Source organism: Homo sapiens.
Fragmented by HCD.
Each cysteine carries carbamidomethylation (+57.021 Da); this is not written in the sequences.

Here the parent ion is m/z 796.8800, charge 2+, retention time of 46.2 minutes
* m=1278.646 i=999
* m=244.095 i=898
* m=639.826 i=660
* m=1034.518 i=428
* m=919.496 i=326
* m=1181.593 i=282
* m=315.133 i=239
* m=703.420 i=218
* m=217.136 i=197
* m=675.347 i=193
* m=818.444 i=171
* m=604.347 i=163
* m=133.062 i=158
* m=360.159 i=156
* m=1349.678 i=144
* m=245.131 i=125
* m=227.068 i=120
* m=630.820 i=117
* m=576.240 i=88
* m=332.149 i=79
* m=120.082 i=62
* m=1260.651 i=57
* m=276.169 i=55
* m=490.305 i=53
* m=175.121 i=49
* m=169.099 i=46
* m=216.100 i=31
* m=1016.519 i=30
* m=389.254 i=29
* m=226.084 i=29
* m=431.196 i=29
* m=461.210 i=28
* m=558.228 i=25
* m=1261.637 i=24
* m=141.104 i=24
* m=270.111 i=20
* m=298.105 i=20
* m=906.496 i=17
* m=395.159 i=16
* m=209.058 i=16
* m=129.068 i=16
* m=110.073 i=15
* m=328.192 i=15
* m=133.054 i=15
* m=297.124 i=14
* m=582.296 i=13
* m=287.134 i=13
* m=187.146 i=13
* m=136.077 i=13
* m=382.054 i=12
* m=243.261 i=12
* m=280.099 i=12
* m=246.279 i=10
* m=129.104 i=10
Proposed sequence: DQAPFDTDVNTLTR
Probability: 90%
Runners-up: none
Mods: none; Molecular formula: C67H105N19O26; Intensity explained: 92%; Bond coverage: 12 of 13; From protein: Fructose-1,6-bisphosphatase 1 (FBP1, P09467); Residues the ladder does not order: D1-Q2
Peak assignments: 175.12 is y1, 276.17 is y2, 389.25 is y3, 490.31 is y4, 604.35 is y5, 703.42 is y6, 818.44 is y7, 919.50 is y8, 1034.52 is y9, 1181.59 is y10, 1278.65 is y11, 639.83 is y11²⁺, 1349.68 is y12, 675.35 is y12²⁺, 244.10 is b2, 315.13 is b3, 1016.52 is y9-H2O, 582.30 is y10-H2O²⁺, 630.82 is y11-H2O²⁺, 226.08 is b2-H2O, 227.07 is b2-NH3, 297.12 is b3-H2O, 298.11 is b3-NH3, 395.16 is b4-NH3, 216.10 is a2, 287.13 is a3, 141.10 is internal AP-CO, 169.10 is internal AP, 217.14 is internal PF-CO, 245.13 is internal PF, 360.16 is internal PFD, 431.20 is internal APFD, 461.21 is internal PFDT, 576.24 is internal PFDTD, 120.08 is imm(F)